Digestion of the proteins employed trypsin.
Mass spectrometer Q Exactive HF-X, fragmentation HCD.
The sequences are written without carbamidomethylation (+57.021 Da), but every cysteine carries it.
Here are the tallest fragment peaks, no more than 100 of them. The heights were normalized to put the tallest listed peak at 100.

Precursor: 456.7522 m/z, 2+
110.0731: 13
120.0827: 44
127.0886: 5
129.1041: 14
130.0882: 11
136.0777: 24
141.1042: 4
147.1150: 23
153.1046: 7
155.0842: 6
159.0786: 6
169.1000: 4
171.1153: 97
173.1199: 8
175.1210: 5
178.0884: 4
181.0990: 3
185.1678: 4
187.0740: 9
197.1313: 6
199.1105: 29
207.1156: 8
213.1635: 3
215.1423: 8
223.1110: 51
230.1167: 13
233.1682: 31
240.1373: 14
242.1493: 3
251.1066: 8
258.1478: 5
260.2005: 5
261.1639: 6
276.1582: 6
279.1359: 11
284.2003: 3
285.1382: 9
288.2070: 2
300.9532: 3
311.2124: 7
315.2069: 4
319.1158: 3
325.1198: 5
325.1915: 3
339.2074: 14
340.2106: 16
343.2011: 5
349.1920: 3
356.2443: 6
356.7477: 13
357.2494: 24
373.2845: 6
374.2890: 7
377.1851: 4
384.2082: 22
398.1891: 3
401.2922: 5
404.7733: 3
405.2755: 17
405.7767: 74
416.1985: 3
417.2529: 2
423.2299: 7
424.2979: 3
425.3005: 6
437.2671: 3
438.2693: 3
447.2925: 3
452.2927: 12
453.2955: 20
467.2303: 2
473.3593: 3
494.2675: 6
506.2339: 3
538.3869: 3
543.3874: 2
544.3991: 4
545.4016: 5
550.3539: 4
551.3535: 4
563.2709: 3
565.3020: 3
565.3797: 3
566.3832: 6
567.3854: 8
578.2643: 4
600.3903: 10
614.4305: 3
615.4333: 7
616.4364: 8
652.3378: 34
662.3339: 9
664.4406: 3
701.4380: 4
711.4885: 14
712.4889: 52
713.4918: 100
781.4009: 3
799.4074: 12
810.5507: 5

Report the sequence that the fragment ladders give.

The uncharged mass of the precursor at m/z 456.7522 (2+) is 911.490 Da.

Series: y; read from: C-terminus; start: water plus a proton (19.018):
y1 147.1150: +128.0972 = K
y2 276.1582: +129.0432 = E
y3 423.2299: +147.0717 = F
y4 494.2675: +71.0376 = A
y5 565.3020: +71.0345 = A
y6 652.3378: +87.0358 = S
y7 799.4074: +147.0696 = F
Difference between MH+ and the last y ion: 113.09 = L/I

Peptide: LFSAAFEK | calculated mass: 911.475 Da. The steps do not tell L from I, so the letters chosen there are not shown by the ladders.

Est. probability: 0.99
Interpreted peaks:
immonium F: 120.0827
y6: 652.3378
a2: 233.1682
y1: 147.1150
y1-H2O: 129.1041
y7: 799.4074
y1-NH3: 130.0882
y3: 423.2299
y4: 494.2675
b2: 261.1639
y2: 276.1582
y2-H2O: 258.1478
y5: 565.3020
y7-H2O: 781.4009